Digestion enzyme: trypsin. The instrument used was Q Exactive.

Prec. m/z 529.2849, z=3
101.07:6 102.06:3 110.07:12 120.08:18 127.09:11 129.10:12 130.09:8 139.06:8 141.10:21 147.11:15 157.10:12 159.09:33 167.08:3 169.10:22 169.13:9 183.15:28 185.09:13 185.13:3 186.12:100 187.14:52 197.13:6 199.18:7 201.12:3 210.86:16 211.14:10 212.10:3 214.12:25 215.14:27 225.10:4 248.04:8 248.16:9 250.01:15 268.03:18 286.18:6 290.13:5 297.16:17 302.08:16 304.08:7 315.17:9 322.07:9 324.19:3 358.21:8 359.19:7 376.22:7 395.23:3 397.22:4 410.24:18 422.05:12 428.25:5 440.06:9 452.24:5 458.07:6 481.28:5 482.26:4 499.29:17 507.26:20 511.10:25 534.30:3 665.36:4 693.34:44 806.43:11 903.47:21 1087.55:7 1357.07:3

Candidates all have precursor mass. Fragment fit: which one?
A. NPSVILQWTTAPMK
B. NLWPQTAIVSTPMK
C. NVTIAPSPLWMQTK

NVTIAPSPLWMQTK, listed as C.

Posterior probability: 0.99
Annotation: imm Q at 101.07, y1-H2O at 129.10, y1-NH3 at 130.09, int AP-CO at 141.10, y1 at 147.11, int PS-CO at 157.10, imm W at 159.09, int PS-H2O at 167.08, int AP at 169.10, int PL-CO at 183.15, int PS at 185.09, int IA at 185.13, a2 at 186.12, int TI-CO at 187.14, int TI-H2O at 197.13, int VT at 201.12, int PL at 211.14, b2 at 214.12, int TI at 215.14, y2 at 248.16, int TIA at 286.18, b3-H2O at 297.16, b3 at 315.17, y3-H2O at 358.21, y3-NH3 at 359.19, y3 at 376.22, int PSPL at 395.23, int PLW at 397.22, b4-H2O at 410.24, b4 at 428.25, y7(2+) at 452.24, b5-H2O at 481.28, b5-NH3 at 482.26, b5 at 499.29, y4 at 507.26, b7-H2O at 665.36, y5 at 693.34, y6 at 806.43, y7 at 903.47, y9 at 1087.55